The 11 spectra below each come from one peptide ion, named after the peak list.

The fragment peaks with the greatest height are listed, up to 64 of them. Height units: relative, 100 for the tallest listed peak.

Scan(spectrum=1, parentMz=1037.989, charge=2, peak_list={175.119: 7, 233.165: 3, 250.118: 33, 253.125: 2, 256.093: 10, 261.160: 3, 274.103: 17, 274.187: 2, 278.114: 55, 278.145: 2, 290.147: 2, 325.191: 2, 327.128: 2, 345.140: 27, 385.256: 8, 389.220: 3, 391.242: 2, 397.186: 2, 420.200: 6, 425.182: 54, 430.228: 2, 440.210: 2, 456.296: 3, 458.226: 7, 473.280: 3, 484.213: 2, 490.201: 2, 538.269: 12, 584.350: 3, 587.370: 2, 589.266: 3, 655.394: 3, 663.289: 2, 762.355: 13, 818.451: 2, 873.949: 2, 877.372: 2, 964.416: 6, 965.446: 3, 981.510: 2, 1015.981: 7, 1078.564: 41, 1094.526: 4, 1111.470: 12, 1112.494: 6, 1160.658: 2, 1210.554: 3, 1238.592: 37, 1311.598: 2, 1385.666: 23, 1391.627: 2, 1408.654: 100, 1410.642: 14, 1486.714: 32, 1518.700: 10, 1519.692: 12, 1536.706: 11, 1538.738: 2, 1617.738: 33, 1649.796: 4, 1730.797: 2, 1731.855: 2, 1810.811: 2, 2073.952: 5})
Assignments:
ion	m/z
y(1)	175.119
b(3)-H2O	256.093
b(3)	274.103
b(4)-H2O	327.128
b(4)	345.140
y(3)	385.256
a(5)	430.228
b(5)-H2O	440.210
y(4)	456.296
b(5)	458.226
y(6)	584.350
b(6)	589.266
y(7)	655.394
y(8)	818.451
y(9)	981.510
y(10)	1078.564
y(11)	1238.592
y(12)	1385.666
y(13)	1486.714
y(14)	1617.738
Shortlist:
* DSAAIMTFC(+57.02)PYYAGAAPIR - 99%

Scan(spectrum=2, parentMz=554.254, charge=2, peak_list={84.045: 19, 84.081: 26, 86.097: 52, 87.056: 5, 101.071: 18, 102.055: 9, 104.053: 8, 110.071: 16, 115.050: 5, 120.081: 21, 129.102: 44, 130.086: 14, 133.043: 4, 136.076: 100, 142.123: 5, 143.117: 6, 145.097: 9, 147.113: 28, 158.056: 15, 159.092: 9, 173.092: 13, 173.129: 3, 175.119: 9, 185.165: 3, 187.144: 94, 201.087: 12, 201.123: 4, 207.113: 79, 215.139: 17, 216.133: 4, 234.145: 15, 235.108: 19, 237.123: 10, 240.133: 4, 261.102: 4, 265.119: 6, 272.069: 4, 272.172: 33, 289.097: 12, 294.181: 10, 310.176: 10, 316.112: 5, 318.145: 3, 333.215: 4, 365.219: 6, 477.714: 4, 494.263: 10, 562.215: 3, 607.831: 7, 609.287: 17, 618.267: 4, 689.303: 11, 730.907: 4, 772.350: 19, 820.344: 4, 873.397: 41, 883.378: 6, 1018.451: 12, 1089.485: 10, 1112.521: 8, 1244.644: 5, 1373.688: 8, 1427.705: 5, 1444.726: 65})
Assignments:
ion	m/z
imm E-H2O	84.045
imm K-NH3	84.081
imm E	102.055
imm F	120.081
y(1)-H2O	129.102
y(1)-NH3	130.086
imm Y	136.076
y(1)	147.113
a(2)	207.113
b(2)	235.108
y(2)	294.181
int(DEA)	316.112
b(3)-H2O	318.145
y(3)	365.219
y(4)	494.263
y(5)	609.287
y(6)	772.350
y(7)	873.397
y(8)-H2O	1018.451
Shortlist:
* AYTYDEAFK - 99%
Source protein: Acyl-CoA synthetase short-chain family member 3, mitochondrial (NEMVEDRAFT_v1g158601, A7RH51)

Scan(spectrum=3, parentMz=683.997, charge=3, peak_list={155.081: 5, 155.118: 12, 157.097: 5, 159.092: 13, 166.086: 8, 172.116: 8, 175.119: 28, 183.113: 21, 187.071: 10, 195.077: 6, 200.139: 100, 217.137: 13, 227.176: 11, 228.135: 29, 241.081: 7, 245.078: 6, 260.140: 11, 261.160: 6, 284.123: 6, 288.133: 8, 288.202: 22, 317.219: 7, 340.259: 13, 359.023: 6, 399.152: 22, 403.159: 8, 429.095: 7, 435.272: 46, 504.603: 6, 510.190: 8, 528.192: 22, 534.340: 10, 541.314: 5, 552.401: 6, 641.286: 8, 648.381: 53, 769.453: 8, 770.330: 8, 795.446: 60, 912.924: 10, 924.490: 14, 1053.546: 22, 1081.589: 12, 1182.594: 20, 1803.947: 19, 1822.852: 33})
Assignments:
ion	m/z
int(PG)	155.081
y(1)	175.119
int(GE)	187.071
a(2)	200.139
b(2)	228.135
int(ED)	245.078
int(FL)	261.160
int(PGE)	284.123
y(2)	288.202
int(PGED)	399.152
y(3)	435.272
int(PGEDE)	528.192
y(4)	534.340
y(5)	648.381
y(6)	795.446
y(7)	924.490
y(8)	1053.546
y(9)	1182.594
y(15)	1822.852
Shortlist:
* NLPGEDELEEEFNVFLR - 99%
Source protein: Dynein heavy chain, cytoplasmic (NEMVEDRAFT_v1g241316, A7RXA1)

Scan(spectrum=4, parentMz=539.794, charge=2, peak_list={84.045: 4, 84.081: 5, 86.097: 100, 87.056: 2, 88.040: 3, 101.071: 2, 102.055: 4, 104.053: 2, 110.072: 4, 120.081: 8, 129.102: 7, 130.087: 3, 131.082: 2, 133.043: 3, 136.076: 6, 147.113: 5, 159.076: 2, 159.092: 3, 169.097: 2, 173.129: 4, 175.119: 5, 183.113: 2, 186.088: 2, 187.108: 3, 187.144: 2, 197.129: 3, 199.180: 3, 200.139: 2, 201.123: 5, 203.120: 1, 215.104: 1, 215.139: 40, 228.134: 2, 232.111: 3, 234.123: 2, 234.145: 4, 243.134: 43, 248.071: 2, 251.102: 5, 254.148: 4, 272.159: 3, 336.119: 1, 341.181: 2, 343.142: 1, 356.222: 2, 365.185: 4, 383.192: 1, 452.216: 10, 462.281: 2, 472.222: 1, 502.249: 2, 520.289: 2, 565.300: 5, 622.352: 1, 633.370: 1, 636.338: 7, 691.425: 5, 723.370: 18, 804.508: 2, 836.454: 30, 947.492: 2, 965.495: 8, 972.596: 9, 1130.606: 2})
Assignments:
ion	m/z
imm E-H2O	84.045
imm K-NH3	84.081
imm L/I	86.097
imm E	102.055
imm M	104.053
y(1)-H2O	129.102
y(1)-NH3	130.087
int(SA-CO)	131.082
y(1)	147.113
int(SA)	159.076
int(LS-CO)	173.129
int(LS-H2O)	183.113
int(LS)	201.123
a(2)	215.139
y(2)	234.145
b(2)	243.134
int(LSA-H2O)	254.148
int(LSA)	272.159
b(3)	356.222
y(3)	365.185
y(4)	452.216
y(5)	565.300
y(6)	636.338
y(7)	723.370
y(8)	836.454
y(9)-H2O	947.492
y(9)	965.495
Shortlist:
* IELSALSMSK - 99%
Source protein: Aldehyde oxidase/xanthine dehydrogenase second molybdopterin binding domain-containing protein (NEMVEDRAFT_v1g72086, A7SYC2)

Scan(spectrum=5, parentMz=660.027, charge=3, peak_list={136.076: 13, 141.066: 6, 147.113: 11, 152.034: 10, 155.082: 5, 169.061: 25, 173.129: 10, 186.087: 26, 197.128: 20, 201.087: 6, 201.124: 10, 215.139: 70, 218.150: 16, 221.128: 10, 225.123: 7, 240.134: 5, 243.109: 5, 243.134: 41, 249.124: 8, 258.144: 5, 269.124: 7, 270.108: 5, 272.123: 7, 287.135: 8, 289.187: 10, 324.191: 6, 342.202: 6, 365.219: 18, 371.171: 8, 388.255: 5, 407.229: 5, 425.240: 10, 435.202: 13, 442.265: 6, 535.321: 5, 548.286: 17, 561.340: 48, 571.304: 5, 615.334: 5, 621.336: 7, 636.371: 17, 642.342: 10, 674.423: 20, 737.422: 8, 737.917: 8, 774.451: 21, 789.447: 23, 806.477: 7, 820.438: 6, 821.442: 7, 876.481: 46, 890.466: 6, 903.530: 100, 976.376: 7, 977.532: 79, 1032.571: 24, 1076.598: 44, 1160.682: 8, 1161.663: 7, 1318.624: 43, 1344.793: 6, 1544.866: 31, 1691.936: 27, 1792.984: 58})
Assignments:
ion	m/z
y(1)	147.113
b(2)-NH3	169.061
b(2)	186.087
y(2)-NH3	201.124
y(2)	218.150
b(3)-H2O	269.124
b(3)-NH3	270.108
int(AEA)	272.123
b(3)	287.135
y(3)	289.187
y(4)	388.255
int(EALK)	442.265
y(5)	535.321
y(6)	636.371
y(14)++	737.422
y(14)++ M+1	737.917
y(8)-NH3	789.447
y(8)	806.477
y(9)	903.530
y(10)	1032.571
y(13)	1344.793
y(15)	1544.866
y(16)	1691.936
y(17)	1792.984
Shortlist:
* GQTFAEALKEPGLTFVAAK - 99%
Source protein: Peptidase A1 domain-containing protein (NEMVEDRAFT_v1g81470, A7RH56)

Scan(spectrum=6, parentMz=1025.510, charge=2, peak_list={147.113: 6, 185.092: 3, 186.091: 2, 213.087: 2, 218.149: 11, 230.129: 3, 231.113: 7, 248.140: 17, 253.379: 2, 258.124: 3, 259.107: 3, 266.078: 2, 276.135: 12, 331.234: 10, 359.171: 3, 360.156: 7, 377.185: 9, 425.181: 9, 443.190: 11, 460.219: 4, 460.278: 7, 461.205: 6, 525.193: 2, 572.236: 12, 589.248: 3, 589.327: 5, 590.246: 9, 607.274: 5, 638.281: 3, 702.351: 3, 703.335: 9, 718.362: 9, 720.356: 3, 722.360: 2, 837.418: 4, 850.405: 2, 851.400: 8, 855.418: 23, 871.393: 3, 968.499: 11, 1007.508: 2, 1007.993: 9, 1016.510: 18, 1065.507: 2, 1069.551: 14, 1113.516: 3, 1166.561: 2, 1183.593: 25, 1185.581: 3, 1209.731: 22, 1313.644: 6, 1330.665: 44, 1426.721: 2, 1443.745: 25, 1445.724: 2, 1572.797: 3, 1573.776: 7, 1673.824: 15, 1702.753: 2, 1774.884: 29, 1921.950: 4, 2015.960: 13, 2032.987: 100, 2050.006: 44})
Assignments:
ion	m/z
y(1)	147.113
y(2)	218.149
a(2)	248.140
b(2)-H2O	258.124
b(2)-NH3	259.107
b(2)	276.135
y(3)	331.234
b(3)-H2O	359.171
b(3)-NH3	360.156
b(3)	377.185
b(4)-H2O	460.219
y(4)	460.278
b(4)-NH3	461.205
int(HEEE)	525.193
b(5)-NH3	590.246
b(5)	607.274
b(6)-H2O	702.351
b(6)-NH3	703.335
y(6)	718.362
b(6)	720.356
y(14)++	837.418
b(7)-NH3	850.405
b(14)-H2O++	851.400
y(7)	855.418
y(8)	968.499
precursor-H2O++	1016.510
y(9)	1069.551
y(10)-NH3	1166.561
y(10)	1183.593
y(11)-NH3	1313.644
y(11)	1330.665
y(12)-NH3	1426.721
y(12)	1443.745
y(13)	1572.797
y(14)	1673.824
b(14)-NH3	1702.753
y(15)	1774.884
y(16)	1921.950
precursor	2050.006
Shortlist:
* QFTTELFNTLHEEELAK - 99%
Source protein: Malate synthase (NEMVEDRAFT_v1g160432, A7RM90)

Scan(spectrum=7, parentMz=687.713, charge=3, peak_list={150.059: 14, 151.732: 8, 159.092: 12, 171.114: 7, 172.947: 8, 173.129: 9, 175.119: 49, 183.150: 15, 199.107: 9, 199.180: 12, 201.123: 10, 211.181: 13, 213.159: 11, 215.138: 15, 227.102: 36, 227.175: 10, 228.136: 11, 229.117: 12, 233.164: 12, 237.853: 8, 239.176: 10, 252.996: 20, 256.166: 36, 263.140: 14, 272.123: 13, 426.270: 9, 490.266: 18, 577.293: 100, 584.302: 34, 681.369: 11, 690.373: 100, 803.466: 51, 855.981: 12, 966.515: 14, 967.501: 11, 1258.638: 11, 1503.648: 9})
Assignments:
ion	m/z
int(IG)	171.114
int(IS-CO)	173.129
y(1)	175.119
int(LI-CO)	199.180
int(IS)	201.123
int(LV)	213.159
int(LI)	227.175
int(VE)	229.117
b(3)	256.166
b(5)	426.270
y(4)	490.266
y(5)	577.293
y(6)	690.373
y(7)	803.466
y(8)	966.515
Shortlist:
* AALIGLVEQEAYLISSIDR - 90%
Source protein: IQ motif and ubiquitin-like domain-containing protein (NEMVEDRAFT_v1g60296, A7RFL8)

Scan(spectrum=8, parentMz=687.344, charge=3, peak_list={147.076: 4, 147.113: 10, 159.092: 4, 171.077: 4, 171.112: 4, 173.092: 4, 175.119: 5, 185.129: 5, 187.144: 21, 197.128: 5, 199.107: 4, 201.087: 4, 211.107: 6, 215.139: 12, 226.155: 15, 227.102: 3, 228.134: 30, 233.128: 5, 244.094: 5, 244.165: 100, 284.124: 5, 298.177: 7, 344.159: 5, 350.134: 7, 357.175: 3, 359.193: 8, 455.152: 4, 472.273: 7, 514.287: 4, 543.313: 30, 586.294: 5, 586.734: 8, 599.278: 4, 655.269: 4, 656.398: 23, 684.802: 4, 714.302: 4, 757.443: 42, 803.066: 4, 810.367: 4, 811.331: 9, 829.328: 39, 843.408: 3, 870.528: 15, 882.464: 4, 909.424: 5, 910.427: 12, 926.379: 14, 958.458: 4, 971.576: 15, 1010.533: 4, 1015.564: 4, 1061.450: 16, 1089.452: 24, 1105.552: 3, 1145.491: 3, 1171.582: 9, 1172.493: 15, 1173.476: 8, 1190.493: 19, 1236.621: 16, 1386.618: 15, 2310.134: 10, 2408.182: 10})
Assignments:
ion	m/z
a(2)	147.076
y(1)	147.113
int(LA)	185.129
int(TL-CO)	187.144
int(TL-H2O)	197.128
int(TL)	215.139
y(2)-H2O	226.155
b(3)-H2O	244.094
y(2)	244.165
b(4)-H2O	357.175
y(3)	359.193
int(SHDD)	455.152
y(4)	472.273
y(5)	543.313
b(6)	599.278
y(6)	656.398
b(7)	714.302
y(7)	757.443
b(8)	829.328
y(8)	870.528
b(9)	926.379
y(9)	971.576
a(10)	1061.450
b(10)	1089.452
b(11)-H2O	1172.493
b(11)	1190.493
b(13)-H2O	1386.618
Shortlist:
* SSSLSHDDPYTLTLALDPK - 99%
Source protein: Glucosidase II subunit alpha (NEMVEDRAFT_v1g238696, A7RJ81)

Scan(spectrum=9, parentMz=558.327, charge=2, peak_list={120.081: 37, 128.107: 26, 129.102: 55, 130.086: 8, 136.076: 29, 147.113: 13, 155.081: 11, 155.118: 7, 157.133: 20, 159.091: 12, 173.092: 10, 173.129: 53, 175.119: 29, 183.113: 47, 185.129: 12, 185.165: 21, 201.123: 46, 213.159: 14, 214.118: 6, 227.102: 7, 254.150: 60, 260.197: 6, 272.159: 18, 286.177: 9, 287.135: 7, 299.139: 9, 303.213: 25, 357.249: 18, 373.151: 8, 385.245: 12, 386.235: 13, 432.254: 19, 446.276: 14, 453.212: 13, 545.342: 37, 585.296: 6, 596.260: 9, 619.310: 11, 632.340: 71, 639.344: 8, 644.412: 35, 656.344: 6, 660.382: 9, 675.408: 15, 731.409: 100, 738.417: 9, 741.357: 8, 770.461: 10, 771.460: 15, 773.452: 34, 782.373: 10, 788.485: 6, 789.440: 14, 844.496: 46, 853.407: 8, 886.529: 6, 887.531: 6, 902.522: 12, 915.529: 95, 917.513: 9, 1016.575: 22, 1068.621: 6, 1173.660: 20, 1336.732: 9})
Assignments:
ion	m/z
y(1)-H2O	129.102
y(1)-NH3	130.086
y(1)	147.113
int(TA-H2O)	155.081
int(AI-CO)	157.133
imm W	159.091
int(TA)	173.092
a(2)	173.129
b(2)-H2O	183.113
int(AI)	185.129
int(IV-CO)	185.165
b(2)	201.123
int(IV)	213.159
b(3)-H2O	254.150
y(2)	260.197
b(3)	272.159
int(TAI)	286.177
a(4)	357.249
int(GEW)	373.151
b(4)	385.245
y(3)	446.276
y(5)	632.340
y(6)	731.409
y(7)	844.496
y(8)	915.529
y(9)	1016.575
Shortlist:
* VTAIVGEWLK - 99%
Source protein: Thymus-specific serine protease (NEMVEDRAFT_v1g175585, A7SYK4)

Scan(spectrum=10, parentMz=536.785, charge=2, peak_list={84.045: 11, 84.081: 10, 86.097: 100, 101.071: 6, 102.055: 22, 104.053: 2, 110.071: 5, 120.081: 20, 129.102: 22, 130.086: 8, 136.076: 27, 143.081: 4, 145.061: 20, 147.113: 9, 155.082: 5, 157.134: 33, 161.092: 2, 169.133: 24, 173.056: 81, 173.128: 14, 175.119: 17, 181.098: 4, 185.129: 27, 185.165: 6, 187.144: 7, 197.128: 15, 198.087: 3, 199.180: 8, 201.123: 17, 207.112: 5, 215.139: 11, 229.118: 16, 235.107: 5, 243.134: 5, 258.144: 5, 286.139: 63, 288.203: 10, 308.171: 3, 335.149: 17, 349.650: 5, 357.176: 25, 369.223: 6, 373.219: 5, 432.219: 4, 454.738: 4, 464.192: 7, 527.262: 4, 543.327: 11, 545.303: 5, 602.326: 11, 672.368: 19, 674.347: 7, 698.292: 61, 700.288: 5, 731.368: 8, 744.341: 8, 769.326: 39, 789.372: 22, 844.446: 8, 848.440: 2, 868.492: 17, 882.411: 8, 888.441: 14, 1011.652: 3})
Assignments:
ion	m/z
imm E-H2O	84.045
imm L/I	86.097
imm Q	101.071
imm E	102.055
a(2)	157.134
y(1)	175.119
b(2)	185.129
y(3)	432.219
y(4)	545.303
y(5)	674.347
y(6)	789.372
y(7)	888.441
Shortlist:
* ALVDELEQR - 99%
Source protein: Condensin complex subunit 1 (NEMVEDRAFT_v1g10271, A7SNA1)

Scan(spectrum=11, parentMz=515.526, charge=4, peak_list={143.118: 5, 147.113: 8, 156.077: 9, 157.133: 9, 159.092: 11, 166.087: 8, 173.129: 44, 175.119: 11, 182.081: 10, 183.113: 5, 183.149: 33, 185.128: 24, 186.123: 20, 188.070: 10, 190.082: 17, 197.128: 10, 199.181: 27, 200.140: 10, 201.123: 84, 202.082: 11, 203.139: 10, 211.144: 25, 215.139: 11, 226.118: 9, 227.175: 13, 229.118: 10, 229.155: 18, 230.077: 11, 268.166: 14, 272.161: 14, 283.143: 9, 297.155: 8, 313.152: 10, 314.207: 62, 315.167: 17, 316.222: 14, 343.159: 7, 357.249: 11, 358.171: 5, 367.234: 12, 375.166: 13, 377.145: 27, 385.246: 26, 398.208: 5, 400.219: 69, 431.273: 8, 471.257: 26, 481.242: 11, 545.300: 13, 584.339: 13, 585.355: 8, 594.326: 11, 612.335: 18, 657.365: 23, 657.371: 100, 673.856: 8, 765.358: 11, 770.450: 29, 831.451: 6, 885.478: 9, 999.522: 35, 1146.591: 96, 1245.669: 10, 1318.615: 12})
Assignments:
ion	m/z
y(1)	175.119
b(2)-NH3	226.118
int(NDL)	343.159
b(3)	358.171
int(FND)	377.145
y(3)	431.273
b(4)	471.257
b(5)	584.339
y(5)	657.365
y(11)++	673.856
y(6)	770.450
y(7)	885.478
y(8)	999.522
y(9)	1146.591
y(10)	1245.669
Shortlist:
* NKDILETVFNDLPEKQR - 99%
Source protein: Serine/threonine-protein phosphatase 6 regulatory subunit 3 (NEMVEDRAFT_v1g175233, A7SX83)

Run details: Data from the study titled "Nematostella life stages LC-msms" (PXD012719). Material from Nematostella vectensis was analysed. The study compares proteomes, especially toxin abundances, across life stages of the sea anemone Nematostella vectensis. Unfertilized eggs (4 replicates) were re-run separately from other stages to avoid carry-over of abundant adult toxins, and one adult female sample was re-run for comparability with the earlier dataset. The digestion used trypsin. The instrument was Q Exactive. The peak lists were processed by MaxQuant, which moves fragments of known charge to their 1+ m/z.